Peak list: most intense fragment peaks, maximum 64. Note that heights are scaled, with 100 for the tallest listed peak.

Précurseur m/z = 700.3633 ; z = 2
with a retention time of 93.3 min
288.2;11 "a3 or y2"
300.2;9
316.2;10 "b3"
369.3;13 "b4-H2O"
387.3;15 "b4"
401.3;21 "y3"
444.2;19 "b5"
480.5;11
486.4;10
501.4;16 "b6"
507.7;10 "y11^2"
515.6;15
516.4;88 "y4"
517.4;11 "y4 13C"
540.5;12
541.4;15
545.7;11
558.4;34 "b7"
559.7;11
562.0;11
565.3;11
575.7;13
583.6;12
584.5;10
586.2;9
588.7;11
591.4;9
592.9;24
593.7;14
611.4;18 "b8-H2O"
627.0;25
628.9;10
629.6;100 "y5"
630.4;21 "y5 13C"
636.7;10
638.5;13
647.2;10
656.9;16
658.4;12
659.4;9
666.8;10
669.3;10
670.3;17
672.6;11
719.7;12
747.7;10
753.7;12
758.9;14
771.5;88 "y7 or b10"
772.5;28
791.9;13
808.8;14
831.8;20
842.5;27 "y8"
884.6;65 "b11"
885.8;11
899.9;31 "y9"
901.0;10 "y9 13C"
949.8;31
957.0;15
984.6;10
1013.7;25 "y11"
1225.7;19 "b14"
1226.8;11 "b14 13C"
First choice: (ac)-GSEAGGGAAAIDLLR 99%
Elemental formula: C58H98N18O22 | Calculated mass: 1398.7103 Da | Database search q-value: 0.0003 | Neutral mass: 1398.712 Da | Residues the ladder does not order: G1-E3

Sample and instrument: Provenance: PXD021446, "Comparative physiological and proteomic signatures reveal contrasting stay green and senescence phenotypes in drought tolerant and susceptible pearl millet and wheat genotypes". Organisms in this study: Triticum aestivum and [Pennisetum] glaucum subsp. monodii. Experimental condition: extract: total protein, SDS-PAGE pre-fractionated, in-gel tryptic digest. Proteins were digested with trypsin. MS/MS on LTQ Orbitrap Elite, fragmentation by CID. Low-resolution MS/MS; allow 0.5 m/z on fragment masses.